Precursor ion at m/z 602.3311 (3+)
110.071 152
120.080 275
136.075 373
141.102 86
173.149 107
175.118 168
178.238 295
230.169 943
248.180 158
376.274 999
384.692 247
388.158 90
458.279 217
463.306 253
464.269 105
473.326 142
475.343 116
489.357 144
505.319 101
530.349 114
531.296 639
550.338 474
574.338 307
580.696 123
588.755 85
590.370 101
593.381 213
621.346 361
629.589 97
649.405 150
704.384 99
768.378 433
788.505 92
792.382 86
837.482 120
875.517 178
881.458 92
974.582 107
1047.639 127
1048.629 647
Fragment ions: 376.27 y1 +K[TMT6plex], 463.31 y2 +S, 550.34 y3 +S, 649.41 y4 +V, 837.48 y6 +ST, 458.28 b2 +[TMT6plex]-DI, 621.35 b3 +Y, 768.38 b4 +M[Oxidation], 881.46 b5 +L, 704.38 b4-CH4SO, 136.08 imm(Y), 230.17 cleaved tag
Call: [TMT6plex]-DIYM[Oxidation]LSSTVSSK[TMT6plex], 99%
Modifications: a TMT 6/10/11-plex tag on the N-terminus, oxidation on M4 and a TMT 6/10/11-plex tag on K12 | Theoretical neutral mass: 1803.9694 Da | Error: +1.1 ppm | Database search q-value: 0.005 | Source protein: Phosphoglucomutase 2 (PGM2, A0ABI7YVM4) | Taxon: Felis catus | Stretches of unproven order: D1-I2, S7-T8

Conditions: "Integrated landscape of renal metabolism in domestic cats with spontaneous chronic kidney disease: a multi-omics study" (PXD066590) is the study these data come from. This sample is of Felis catus origin. Sample conditions: material: kidney cortex. The protein sample was treated with trypsin for digestion. MS used: Orbitrap Fusion Lumos.